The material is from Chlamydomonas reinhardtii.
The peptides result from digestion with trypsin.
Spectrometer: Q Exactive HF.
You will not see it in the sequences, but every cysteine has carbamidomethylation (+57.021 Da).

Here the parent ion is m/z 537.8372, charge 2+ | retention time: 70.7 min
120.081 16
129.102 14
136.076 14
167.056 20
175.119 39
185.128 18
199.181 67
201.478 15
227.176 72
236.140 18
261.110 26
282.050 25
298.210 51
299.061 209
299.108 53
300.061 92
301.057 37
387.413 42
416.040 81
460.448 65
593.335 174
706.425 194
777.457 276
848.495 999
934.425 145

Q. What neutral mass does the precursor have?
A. 1073.660 Da [(m/z − 1.00728) × 2].

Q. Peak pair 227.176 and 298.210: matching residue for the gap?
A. The difference is 71.034, which corresponds to alanine (A), residue mass 71.037.

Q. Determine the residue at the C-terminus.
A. Arginine, R.

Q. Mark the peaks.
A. [(175.12, "y_1"), (593.34, "y_5"), (706.43, "y_6"), (777.46, "y_7"), (848.50, "y_8"), (227.18, "b_2"), (298.21, "b_3"), (199.18, "a_2"), (185.13, "internal LA"), (136.08, "immonium Y")]

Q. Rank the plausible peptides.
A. LLAALYAALR
Posterior probability: 99%

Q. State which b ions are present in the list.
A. b2 and b3.

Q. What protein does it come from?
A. Uncharacterized protein (CHLRE_14g630847v5, A8IUU3), residues 166 to 175.

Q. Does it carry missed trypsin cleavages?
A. Zero.